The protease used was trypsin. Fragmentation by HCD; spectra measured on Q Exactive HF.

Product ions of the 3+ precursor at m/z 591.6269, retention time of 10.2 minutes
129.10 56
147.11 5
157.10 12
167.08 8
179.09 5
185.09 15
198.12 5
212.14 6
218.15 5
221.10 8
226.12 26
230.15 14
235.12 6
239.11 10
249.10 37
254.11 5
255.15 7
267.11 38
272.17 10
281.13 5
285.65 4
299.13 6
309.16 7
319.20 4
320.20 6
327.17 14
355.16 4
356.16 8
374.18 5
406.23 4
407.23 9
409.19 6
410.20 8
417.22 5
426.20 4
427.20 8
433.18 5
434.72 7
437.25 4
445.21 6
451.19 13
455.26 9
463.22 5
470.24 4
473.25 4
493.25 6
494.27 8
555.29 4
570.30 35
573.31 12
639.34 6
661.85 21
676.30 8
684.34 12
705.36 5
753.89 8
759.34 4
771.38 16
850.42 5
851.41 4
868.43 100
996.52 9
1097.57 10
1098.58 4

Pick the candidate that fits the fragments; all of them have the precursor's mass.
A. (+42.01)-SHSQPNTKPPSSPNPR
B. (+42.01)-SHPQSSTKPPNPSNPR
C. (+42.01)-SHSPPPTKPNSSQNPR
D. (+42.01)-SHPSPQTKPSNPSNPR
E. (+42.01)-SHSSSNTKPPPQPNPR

Best fit: D
Looking at matched b and y ions, we get 5 for A, 8 for B, 5 for C, 16 for D and 3 for E.

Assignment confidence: high, 99%
Assignments:
157.10 → internal-PS-CO
167.08 → internal-PS-H2O
185.09 → internal-PS
198.12 → internal-PQ-CO
212.14 → internal-TK-H2O
226.12 → internal-PQ
230.15 → internal-TK
235.12 → internal-HP
239.11 → a2
249.10 → b2-H2O
255.15 → y2-NH3
267.11 → b2
272.17 → y2
281.13 → internal-PSN-H2O
285.65 → y5++
299.13 → internal-PSN
309.16 → internal-PQT-H2O
327.17 → internal-PQT
410.20 → internal-PSPQ
426.20 → y8-NH3++
433.18 → b4-H2O
434.72 → y8++
451.19 → b4
455.26 → internal-PQTK
473.25 → y4
493.25 → b9-NH3++
570.30 → y5
639.34 → internal-PSPQTK
661.85 → y12++
676.30 → b6
684.34 → y6
705.36 → y13++
753.89 → y14++
759.34 → b7-H2O
771.38 → y7
850.42 → y8-H2O
851.41 → y8-NH3
868.43 → y8
996.52 → y9
1097.57 → y10